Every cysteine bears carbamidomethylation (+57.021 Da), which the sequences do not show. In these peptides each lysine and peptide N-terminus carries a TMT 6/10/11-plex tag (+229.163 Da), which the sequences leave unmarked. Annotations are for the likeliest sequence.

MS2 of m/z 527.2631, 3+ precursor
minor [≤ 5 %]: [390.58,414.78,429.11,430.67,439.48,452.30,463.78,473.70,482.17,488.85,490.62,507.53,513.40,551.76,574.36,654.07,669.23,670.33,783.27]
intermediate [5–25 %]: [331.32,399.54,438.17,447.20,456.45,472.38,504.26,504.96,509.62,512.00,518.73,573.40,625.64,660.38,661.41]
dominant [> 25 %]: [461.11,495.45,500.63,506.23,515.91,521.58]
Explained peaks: 573.40 (y5) | 660.38 (y6) | 456.45 (y8++) | 669.23 (b3) | 783.27 (b4) | 461.11 (b5++) | 504.26 (b6++) | 447.20 (y8-H2O++) | 495.45 (b6-H2O++) | 521.58 (parent-H2O+++) | 574.36 (y5 isotope) | 661.41 (y6 isotope) | 670.33 (b3 isotope)
Candidates:
  YM[+15.9949]ENHSIEGVR (prob. 99%)
Molecular formula: C64[13C]4H107N18[15N]O22S
Calculated mass: 1578.7663 Da
Mass error: +0.7 ppm
Intensity explained: 38%
Bonds covered: 4 of 10
Organism: Homo sapiens

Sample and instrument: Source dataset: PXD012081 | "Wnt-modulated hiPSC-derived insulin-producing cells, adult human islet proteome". The biological source of the sample is Homo sapiens. Experimental condition: run type: fraction series; material: hiPSC-derived pancreatic endocrine cells and adult pancreatic islets (mixed in TMT pool); extract: basic pH reversed-phase peptide fraction. Digestion of the proteins employed trypsin. Fragmentation: CID; instrument: Orbitrap Fusion. Fragment tolerance: 0.5 m/z.